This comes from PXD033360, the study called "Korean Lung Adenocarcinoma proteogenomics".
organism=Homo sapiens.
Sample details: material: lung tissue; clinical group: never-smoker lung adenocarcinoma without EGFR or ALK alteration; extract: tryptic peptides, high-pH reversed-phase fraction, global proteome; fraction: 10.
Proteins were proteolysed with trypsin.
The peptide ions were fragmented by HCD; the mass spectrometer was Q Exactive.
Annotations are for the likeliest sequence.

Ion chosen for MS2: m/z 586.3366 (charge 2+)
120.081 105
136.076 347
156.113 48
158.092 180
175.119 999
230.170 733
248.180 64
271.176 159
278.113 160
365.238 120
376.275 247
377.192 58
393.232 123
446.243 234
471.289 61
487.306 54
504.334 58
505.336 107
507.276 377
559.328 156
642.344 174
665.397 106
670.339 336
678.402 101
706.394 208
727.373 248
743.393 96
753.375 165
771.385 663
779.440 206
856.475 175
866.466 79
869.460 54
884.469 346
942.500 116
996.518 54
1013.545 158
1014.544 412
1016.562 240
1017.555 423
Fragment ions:
175.119	y1
665.397	y5
779.440	y6
393.232	b1
507.276	b2
670.339	b3
771.385	b4
884.469	b5
158.092	y1-NH3
271.176	y2-NH3
753.375	b4-H2O
866.466	b5-H2O
365.238	a1
642.344	a3
743.393	a4
856.475	a5
278.113	int. NY
136.076	imm(Y)
230.170	whole tag
Best match: (tmt)-YNYTLLR [secure]
PTMs: a TMT 6/10/11-plex tag on the N-terminus
Calculated monoisotopic mass: 1170.6600 Da
Explained intensity: 63%
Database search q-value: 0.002
Order taken from the database: none
Probably mixed in: (tmt)-TDLFYER (2+, m/z 586.81): b2 446.243, b3 559.328, b4 706.394, y5 727.373, b5 869.460